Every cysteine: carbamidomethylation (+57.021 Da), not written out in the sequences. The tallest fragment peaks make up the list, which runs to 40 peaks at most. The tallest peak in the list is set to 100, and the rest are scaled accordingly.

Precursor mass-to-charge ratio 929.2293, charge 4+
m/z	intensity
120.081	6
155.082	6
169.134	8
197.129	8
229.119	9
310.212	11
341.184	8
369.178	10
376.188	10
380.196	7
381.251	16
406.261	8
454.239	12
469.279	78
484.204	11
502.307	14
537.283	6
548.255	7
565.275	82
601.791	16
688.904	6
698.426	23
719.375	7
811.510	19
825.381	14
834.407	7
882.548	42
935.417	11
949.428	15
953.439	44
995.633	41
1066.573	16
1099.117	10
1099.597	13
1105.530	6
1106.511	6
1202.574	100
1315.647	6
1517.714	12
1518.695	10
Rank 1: VEFFSSQQPPNAGQPPPPLPVIALPGVDDSYPPQK
Estimated confidence: probable
Other contenders: none found
Precursor error: +2.8 ppm; Backbone bonds with an ion: 12 of 34; Order taken from the database: V1-E2, F4-Q7, P9-Q14, P15-A23, G26-V27, S30-Y31, P32-K35
Interpreted peaks:
120.081	6	imm F
155.082	6	int PG
169.134	8	int PV-CO
197.129	8	int PV
229.119	9	b2
310.212	11	int LPV
341.184	8	?
369.178	10	int PGVD
376.188	10	b3
380.196	7	int PPNA
381.251	16	int PVIA
406.261	8	?
454.239	12	?
469.279	78	y4
484.204	11	int PGVDD
502.307	14	int PPPPL
537.283	6	?
548.255	7	?
565.275	82	int PPNAGQ
601.791	16	y11++
688.904	6	?
698.426	23	?
719.375	7	y6
811.510	19	?
825.381	14	b7
834.407	7	y7
882.548	42	?
935.417	11	?
949.428	15	y8
953.439	44	b8
995.633	41	?
1066.573	16	?
1099.117	10	?
1099.597	13	?
1105.530	6	y10
1106.511	6	?
1202.574	100	y11
1315.647	6	y12
1517.714	12	b14
1518.695	10	?

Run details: Organism of origin: Homo sapiens. The digestion used trypsin. Method used for fragmentation: HCD.